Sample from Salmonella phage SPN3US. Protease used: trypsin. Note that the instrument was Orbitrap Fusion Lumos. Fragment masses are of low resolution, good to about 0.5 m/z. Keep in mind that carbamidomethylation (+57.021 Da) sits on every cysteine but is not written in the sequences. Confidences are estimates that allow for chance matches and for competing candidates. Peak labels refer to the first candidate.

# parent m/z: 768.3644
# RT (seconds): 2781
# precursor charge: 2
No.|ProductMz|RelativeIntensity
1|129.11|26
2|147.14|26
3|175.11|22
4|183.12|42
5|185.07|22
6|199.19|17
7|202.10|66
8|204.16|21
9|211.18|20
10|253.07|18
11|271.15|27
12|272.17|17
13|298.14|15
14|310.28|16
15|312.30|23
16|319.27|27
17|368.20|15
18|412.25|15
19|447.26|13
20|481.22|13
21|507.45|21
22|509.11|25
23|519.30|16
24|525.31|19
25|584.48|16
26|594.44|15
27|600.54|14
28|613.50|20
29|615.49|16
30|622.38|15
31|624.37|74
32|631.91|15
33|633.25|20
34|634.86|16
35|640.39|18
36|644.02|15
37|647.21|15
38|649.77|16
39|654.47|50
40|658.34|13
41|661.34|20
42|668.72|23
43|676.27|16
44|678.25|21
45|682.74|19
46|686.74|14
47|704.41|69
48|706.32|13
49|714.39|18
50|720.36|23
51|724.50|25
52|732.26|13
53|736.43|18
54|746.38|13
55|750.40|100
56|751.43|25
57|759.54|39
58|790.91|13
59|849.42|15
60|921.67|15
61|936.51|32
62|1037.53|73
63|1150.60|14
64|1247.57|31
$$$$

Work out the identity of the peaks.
{"y1-H2O": 129.11, "y1": 147.14, "b2-NH3": 185.07, "b2": 202.10, "y2": 204.16, "b3-H2O": 271.15, "y3": 319.27, "b4-H2O": 368.20, "b5-H2O": 481.22, "y5": 519.30, "y12²⁺": 624.37, "y6": 633.25, "y7": 720.36, "p-H2O²⁺": 759.54, "y8": 849.42, "y9": 936.51, "y10": 1037.53, "y11": 1150.60, "y12": 1247.57}

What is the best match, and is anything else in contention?
NSSPITSESNSIDGK
Confidence: 99%
Other possibilities: none close